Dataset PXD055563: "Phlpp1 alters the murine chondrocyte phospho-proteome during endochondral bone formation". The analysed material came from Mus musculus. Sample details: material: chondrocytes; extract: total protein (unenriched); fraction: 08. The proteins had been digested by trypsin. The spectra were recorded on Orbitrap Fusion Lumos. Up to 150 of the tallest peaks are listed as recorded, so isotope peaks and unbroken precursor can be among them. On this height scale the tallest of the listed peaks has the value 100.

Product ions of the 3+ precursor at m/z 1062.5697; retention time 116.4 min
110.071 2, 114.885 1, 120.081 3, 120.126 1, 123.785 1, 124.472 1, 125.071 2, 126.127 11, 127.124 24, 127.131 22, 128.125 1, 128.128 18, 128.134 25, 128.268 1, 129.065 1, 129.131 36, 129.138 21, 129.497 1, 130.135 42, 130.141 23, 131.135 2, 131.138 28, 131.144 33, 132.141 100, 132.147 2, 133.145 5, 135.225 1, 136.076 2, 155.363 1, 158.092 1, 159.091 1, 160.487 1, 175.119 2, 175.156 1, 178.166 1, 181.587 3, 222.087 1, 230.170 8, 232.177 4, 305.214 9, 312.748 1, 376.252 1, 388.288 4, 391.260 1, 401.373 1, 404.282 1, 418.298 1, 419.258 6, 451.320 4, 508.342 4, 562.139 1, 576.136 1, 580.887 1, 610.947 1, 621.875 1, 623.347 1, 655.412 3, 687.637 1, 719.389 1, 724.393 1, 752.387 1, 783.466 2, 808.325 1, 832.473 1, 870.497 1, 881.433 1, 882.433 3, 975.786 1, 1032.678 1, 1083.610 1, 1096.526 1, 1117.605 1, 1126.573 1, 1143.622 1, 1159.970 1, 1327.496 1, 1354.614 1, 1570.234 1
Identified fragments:
451.320 y1 +K[TMTpro]
508.342 y2 +G
655.412 y3 +F
783.466 y4 +Q
870.497 y5 +S
419.258 b1 +[TMTpro]-N
623.347 b3 +FG
752.387 b4 +E
881.433 b5 +E
391.260 a1
724.393 a4
120.081 imm. F
305.214 tag ion
126.127 tag reporter
127.124 tag reporter
127.131 tag reporter
128.125 tag reporter
128.128 tag reporter
128.134 tag reporter
129.131 tag reporter
129.138 tag reporter
130.135 tag reporter
130.141 tag reporter
131.135 tag reporter
131.138 tag reporter
131.144 tag reporter
132.141 tag reporter
132.147 tag reporter
133.145 tag reporter
Proposed peptides:
1. [TMTpro]-NFGEEVDDGNLK[TMTpro]ELFSQFGK[TMTpro]	0.90
Modifications: a TMTpro tag on the N-terminus, a TMTpro tag on K12 and a TMTpro tag on K20 | Molecular formula: C125[13C]21H224N28[15N]6O44 | Monoisotopic mass: 3184.6862 Da | Precursor error: +0.3 ppm | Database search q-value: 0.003 | Protein: Polyadenylate-binding protein (Pabpc4, Q6PHQ9) | Neutral mass: 3184.687 Da | Stretches of unproven order: F2-G3, V6-F15